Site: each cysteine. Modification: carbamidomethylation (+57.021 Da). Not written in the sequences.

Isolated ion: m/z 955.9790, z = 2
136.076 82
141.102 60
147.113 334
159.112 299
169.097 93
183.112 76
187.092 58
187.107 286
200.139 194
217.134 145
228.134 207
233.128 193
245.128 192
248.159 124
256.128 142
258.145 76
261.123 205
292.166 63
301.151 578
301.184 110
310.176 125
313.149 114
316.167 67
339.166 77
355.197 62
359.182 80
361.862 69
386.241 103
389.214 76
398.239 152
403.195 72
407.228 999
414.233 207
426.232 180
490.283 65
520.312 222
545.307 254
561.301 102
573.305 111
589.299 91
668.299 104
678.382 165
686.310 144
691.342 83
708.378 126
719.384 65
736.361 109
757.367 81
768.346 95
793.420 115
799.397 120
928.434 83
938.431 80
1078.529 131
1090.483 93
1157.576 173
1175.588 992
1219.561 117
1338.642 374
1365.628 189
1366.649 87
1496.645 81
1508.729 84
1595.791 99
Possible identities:
1. FPASGLYPSGSQTQIETK - 0.99
PTMs: none | Monoisotopic mass: 1909.9422 Da | Mass error: +0.7 ppm | Explained intensity: 38% | Bond coverage: 10 of 17 | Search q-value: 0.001 | Observed mass: 1909.943 Da | Order not shown by the fragments: F1-P2, G5-L6, S9-Q12, T13-Q14, I15-E16
Fragment assignments: imm. Y at 136.076 | y(1) at 147.113 | a(2) at 217.134 | b(2) at 245.128 | y(2) at 248.159 | int. PAS at 256.128 | int. SGL at 258.145 | int. PASG at 313.149 | b(3) at 316.167 | b(4) at 403.195 | int. PASGL at 426.232 | y(4) at 490.283 | a(6) at 545.307 | b(6) at 573.305 | y(6) at 719.384 | b(7) at 736.361 | y(10) at 1078.529 | y(11)-H2O at 1157.576 | y(11) at 1175.588 | y(12) at 1338.642 | y(14) at 1508.729 | y(15) at 1595.791

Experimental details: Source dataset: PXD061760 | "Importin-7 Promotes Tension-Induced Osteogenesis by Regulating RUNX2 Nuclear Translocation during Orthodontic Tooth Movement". This sample is of Rattus norvegicus origin. Conditions of this sample: material: bone marrow mesenchymal stem cells (lysate); pull-down: IgG control; extract: immunoprecipitate. For digestion, trypsin was used. These spectra were measured on Q Exactive. Where isotope peaks gave a fragment's charge, it was converted to its singly charged m/z.